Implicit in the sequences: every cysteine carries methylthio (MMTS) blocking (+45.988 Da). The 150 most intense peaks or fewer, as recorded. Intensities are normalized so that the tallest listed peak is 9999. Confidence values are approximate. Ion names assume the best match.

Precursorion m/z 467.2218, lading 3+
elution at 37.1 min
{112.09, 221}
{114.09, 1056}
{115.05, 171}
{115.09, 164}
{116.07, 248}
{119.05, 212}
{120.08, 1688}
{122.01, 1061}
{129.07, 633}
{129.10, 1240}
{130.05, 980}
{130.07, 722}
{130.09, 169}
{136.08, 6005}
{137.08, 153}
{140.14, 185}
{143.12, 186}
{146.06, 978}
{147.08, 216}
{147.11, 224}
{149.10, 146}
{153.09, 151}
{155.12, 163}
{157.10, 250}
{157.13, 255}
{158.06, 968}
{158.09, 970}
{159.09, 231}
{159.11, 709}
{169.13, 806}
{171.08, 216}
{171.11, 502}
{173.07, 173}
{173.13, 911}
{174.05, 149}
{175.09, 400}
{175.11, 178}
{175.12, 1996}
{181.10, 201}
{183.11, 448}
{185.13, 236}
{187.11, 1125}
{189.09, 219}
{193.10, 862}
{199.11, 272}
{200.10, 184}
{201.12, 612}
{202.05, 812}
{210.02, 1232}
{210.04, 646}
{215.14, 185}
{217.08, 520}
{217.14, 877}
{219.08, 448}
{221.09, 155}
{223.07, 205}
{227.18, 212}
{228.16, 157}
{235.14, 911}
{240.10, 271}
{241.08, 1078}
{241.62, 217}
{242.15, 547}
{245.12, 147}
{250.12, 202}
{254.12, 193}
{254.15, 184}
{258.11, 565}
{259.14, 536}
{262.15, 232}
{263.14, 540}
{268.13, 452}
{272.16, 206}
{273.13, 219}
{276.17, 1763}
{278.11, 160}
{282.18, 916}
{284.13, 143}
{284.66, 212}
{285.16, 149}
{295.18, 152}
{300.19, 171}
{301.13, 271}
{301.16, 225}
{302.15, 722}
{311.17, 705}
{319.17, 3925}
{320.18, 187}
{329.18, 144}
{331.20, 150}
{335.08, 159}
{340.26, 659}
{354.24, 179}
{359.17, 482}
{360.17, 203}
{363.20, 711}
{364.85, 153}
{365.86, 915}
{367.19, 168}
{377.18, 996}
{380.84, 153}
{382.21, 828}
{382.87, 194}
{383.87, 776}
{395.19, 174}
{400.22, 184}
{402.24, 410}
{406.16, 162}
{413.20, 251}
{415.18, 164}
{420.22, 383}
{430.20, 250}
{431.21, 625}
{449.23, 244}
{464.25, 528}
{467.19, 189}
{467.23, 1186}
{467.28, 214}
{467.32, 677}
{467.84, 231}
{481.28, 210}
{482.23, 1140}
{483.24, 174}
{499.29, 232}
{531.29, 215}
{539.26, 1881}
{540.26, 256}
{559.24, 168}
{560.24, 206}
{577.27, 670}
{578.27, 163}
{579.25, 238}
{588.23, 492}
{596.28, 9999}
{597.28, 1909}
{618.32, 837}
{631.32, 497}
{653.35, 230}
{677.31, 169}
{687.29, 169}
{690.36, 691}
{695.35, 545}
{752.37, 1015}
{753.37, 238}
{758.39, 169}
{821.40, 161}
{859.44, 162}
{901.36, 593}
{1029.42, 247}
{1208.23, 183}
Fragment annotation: 175.12 is y1 +R | 262.15 is y2 +S | 319.17 is y3 +G | 482.23 is y4 +Y | 241.62 is y4^2 | 539.26 is y5 +G | 596.28 is y6 +G | 695.35 is y7 +V | 752.37 is y8 +G | 901.36 is y9 +C | 1029.42 is y11 +GA | 187.11 is b2 +VS | 300.19 is b3 +L | 499.29 is b6 +AGA | 158.09 is y1-NH3 | 245.12 is y2-NH3 | 301.16 is y3-H2O | 302.15 is y3-NH3 | 578.27 is y6-H2O | 579.25 is y6-NH3 | 282.18 is b3-H2O | 481.28 is b6-H2O | 687.29 is b8-H2O | 159.11 is a2 | 115.05 is int GG | 129.07 is int AG | 129.10 is int GV-CO | 157.10 is int GV | 157.13 is int LA-CO | 173.13 is int SL-CO | 183.11 is int SL-H2O | 185.13 is int LA | 193.10 is int GY-CO | 200.10 is int AGA | 201.12 is int SL | 221.09 is int GY | 242.15 is int LAG | 254.15 is int SLA-H2O | 272.16 is int SLA | 278.11 is int GGY | 329.18 is int SLAG | 335.08 is int GACG | 377.18 is int VGGY | 112.09 is imm R-NH3 | 136.08 is imm Y | 137.08 is imm Y+i | 320.18 is y3+i | 483.24 is y4+i | 540.26 is y5+i | 597.28 is y6+i | 753.37 is y8+i
Ranked matches:
* VSLAGACGVGGYGSR [very strong]
Formula: C57H94N18O19S2
Calculated monoisotopic mass: 1398.6384 Da
Bond coverage: 12 of 14
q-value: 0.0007
Protein: Keratin, type II cytoskeletal 5 (KRT5, P13647)
Taxon: Homo sapiens
Order taken from the database: V1-S2, G5-A6

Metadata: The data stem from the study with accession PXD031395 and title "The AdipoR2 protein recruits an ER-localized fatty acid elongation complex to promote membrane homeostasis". The study's record names Caenorhabditis elegans and Homo sapiens. Sample details: strain: HEK293; material: cells; genotype: HA::AdipoR2 stable expression; extract: anti-HA immunoprecipitate; method: Q Exactive HF, HCD. The proteins underwent trypsin digestion. Fragmentation method: HCD.